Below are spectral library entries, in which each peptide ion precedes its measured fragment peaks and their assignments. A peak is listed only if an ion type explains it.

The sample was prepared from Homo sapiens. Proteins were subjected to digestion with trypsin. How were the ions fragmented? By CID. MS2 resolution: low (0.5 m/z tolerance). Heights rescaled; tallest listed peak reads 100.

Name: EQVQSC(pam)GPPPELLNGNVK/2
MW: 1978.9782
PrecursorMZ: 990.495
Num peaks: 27
417.26 14 y4
467.28 16 b4-18
531.30 34 y5
554.29 26 b5-18
644.42 20 y6
748.63 10 y14^2
757.59 23 y7
758.56 12 y7 M+1
803.53 36 b7
804.51 12 b7 M+1
812.74 41 y15^2
862.27 46 y16^2
1080.71 22 y10
1081.77 17 y10 M+1
1160.82 10 y11-17
1177.75 100 y11
1178.74 74 y11 M+1
1234.85 83 y12
1235.73 71 y12 M+1
1336.73 12 b12
1408.83 27 y13
1431.82 11 b13-18
1449.82 29 b13
1450.83 12 b13 M+1
1495.88 37 y14
1496.91 36 y14 M+1
1563.89 10 b14
Certainty: fairly high